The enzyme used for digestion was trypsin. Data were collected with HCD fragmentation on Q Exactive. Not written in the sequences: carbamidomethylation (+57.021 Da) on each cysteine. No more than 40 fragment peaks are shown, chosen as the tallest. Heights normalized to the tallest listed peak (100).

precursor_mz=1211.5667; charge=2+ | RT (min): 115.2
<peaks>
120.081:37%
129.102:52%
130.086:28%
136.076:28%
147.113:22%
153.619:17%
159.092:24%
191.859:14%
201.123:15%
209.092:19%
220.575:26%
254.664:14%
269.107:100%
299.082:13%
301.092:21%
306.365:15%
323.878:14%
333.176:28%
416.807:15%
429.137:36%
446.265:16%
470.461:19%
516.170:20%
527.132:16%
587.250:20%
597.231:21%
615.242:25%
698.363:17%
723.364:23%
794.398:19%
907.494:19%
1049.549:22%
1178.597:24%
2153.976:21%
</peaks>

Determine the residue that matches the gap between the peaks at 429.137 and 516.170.
With a residue mass of 87.032, serine (S) matches the gap of 87.033.

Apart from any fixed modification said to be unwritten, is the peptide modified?
The answer is no.

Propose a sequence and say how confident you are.
MHCSVMGQEALEAALANYLGEK [99%]

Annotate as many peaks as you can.
y1-H2O (129.102), y1-NH3 (130.086), immonium Y (136.076), y1 (147.113), b2 (269.107), y3 (333.176), b3 (429.137), y4 (446.265), b4 (516.170), b5-H2O (597.231), b5 (615.242), y6 (723.364), y7 (794.398), y8 (907.494), y10 (1049.549), y11 (1178.597)

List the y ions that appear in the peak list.
y1, y3, y4, y6, y7, y8, y10 and y11.

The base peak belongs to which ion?
Identity of m/z 269.107: b2 - the first 2 residues (MH), charge 1+.

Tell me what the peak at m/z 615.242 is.
The m/z 615.242 peak is b5, meaning the first 5 residues (MHCSV), charge 1+.

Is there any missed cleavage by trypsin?
None present.